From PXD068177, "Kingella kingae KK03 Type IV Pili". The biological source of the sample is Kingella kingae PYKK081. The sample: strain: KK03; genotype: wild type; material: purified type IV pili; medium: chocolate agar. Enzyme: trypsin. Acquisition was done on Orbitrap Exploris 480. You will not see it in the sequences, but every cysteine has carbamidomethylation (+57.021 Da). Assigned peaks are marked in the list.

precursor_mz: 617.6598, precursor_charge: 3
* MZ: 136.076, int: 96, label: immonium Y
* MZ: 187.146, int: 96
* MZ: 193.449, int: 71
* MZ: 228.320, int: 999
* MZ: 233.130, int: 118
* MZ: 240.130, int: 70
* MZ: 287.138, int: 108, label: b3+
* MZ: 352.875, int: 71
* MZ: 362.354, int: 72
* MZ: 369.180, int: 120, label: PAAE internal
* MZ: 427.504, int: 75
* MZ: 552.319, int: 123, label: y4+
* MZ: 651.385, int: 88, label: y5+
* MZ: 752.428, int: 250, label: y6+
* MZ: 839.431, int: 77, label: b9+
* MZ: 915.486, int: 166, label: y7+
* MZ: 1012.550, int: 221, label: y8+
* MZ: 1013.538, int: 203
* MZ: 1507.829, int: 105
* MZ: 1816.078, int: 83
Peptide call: TGQALPAAEPYTVYTIR
Confidence in the match: fairly confident, 90%
Runners-up: n/a
Mods: none; Elemental formula: C84H131N21O26; Calculated monoisotopic mass: 1849.9574 Da; Explained intensity: 39%; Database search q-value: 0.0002; Protein: Peptidyl-prolyl cis-trans isomerase SurA (NCTC10529_00212, A0AAX2J157); Observed mass: 1849.958 Da